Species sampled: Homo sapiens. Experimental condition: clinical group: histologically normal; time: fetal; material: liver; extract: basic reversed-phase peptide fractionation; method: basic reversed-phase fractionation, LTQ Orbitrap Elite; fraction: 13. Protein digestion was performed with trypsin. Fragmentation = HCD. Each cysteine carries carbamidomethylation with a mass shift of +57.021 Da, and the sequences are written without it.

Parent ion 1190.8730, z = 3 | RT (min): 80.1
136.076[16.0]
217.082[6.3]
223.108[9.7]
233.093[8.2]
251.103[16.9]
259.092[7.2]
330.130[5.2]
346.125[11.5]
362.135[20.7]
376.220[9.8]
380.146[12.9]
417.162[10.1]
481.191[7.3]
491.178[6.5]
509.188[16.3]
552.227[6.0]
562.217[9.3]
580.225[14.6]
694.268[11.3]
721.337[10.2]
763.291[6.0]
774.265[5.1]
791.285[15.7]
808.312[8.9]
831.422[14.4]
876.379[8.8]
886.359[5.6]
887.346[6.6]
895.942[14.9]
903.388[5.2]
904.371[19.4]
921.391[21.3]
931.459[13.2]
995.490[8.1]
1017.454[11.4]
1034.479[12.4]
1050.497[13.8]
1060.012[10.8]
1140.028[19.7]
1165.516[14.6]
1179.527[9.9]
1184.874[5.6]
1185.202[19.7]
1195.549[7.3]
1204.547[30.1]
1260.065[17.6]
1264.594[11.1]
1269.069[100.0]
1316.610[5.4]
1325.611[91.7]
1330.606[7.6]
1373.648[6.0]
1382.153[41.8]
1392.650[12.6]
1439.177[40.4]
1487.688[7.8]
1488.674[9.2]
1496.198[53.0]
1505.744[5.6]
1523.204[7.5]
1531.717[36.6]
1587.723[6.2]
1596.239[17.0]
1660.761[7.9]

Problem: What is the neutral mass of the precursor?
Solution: Neutral mass = 3 × (m/z − 1.00728) = 3569.597 Da.

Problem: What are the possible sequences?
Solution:
  YSEEANNLIEECEQAERLGAVDESLSEETQK, probability 0.99

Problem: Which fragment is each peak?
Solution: 1269.069 y22^2 | 1325.611 y23^2 | 1496.198 y26^2 | 1382.153 y24^2 | 1439.177 y25^2 | 1531.717 y27^2 | 1204.547 y21^2 | 921.391 b8 | 362.135 b3-18 | 1185.202 p-17^3 | 1140.028 y20^2 | 904.371 b8-17 | 1260.065 y22-18^2 | 1596.239 y28^2 | 251.103 b2 | 509.188 b4 | 136.076 imm Y | 791.285 b7-17 | 895.942 y16^2 | 580.225 b5 | 1165.516 y10 | 831.422 y15^2 | 1050.497 y9 | 931.459 y17^2 | 380.146 b3 | 1392.650 y13 | 1034.479 b9 | 346.125 internal SEE | 1017.454 b9-17 | 694.268 b6 | 1264.594 y11 | 1060.012 y19^2 | 721.337 y6 | 417.162 internal SEEA | 376.220 y3 | 223.108 a2 | 562.217 b5-18 | 808.312 b7 | 233.093 b2-18 | 995.490 y18^2 | 1660.761 y29^2 | 1487.688 y26-17^2 | 1523.204 y27-17^2 | 481.191 a4 | 1195.549 y21-18^2 | 259.092 internal EE | 491.178 b4-18 | 217.082 internal SE | 1587.723 y28-17^2 | 1373.648 y24-17^2 | 552.227 a5 | 1184.874 p-18^3 | 1505.744 y14 | 1316.610 y23-18^2 | 903.388 b8-18 | 330.130 internal EEA